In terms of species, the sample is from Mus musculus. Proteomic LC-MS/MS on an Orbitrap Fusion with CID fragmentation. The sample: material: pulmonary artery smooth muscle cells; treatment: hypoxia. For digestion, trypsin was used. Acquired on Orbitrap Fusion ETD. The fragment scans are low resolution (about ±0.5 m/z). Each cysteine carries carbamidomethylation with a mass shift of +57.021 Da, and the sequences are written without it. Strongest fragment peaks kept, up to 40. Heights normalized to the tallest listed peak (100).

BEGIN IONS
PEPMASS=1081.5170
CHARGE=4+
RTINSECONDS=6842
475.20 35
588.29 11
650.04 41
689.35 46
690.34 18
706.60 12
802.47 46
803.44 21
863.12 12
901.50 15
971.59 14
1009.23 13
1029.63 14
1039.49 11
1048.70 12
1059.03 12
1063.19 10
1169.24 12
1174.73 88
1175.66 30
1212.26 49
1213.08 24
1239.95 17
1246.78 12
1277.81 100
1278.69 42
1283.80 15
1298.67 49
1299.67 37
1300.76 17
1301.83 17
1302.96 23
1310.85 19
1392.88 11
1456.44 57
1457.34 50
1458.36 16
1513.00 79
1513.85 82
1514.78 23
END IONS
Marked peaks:
y4: 475.20
y5 +I: 588.29
y6 +T: 689.35
y7 +I: 802.47
y8 +V: 901.50
y9 +Q: 1029.63
y12 +PDG: 1298.67
y12++: 650.04
y13++ +L: 706.60
b26++: 1456.44
b27++ +L: 1513.00
y6 13C: 690.34
y7 13C: 803.44
y12 13C: 1299.67
Peptide: LCYVALDFEQEMATAASSSSLEKSYELPDGQVITIGNER isolated at M+1 (0.45) / LCYVALDFEQ[Deamidated]EMATAASSSSLEKSYELPDGQVITIGNER (0.05)